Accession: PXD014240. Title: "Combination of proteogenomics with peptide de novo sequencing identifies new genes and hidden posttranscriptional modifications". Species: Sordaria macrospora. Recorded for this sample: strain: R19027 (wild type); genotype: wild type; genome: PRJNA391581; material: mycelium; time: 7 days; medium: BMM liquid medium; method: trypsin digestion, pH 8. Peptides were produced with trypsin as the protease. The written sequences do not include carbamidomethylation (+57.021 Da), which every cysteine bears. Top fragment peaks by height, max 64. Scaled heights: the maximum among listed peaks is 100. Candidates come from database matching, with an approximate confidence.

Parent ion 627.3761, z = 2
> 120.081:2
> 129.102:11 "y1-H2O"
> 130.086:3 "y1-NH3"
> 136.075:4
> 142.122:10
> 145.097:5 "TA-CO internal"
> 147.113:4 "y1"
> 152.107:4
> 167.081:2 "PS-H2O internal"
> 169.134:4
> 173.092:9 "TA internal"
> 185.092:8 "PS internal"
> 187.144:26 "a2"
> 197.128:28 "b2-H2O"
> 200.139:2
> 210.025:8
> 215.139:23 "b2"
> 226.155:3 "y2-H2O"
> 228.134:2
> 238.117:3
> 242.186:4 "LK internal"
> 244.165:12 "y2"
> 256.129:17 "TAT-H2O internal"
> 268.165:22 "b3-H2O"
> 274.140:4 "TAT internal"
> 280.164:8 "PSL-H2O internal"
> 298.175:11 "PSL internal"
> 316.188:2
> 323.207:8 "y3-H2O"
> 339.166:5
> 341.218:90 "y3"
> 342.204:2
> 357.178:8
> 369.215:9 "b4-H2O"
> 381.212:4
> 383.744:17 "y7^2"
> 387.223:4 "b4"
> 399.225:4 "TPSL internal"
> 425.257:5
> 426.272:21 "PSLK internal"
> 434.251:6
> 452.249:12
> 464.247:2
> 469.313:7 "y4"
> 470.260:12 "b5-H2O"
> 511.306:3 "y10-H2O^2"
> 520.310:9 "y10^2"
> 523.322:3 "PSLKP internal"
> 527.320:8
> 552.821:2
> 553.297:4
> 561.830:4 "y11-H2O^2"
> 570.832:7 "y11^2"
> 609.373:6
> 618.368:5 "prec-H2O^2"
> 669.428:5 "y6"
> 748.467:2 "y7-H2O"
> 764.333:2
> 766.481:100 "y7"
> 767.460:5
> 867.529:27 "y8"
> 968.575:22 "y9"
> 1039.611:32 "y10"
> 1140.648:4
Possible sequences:
  LTATTPSLKPPK | almost certain
Modified residues: none
Calculated monoisotopic mass: 1252.7391 Da
Mass error: -1.1 ppm
Explained intensity: 84%
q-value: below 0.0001
Protein: Coatomer subunit gamma (SMACR_05435, A0A8S8ZPL8)
Species: Sordaria macrospora
Neutral mass: 1252.738 Da
Order not shown by the fragments: S7-L8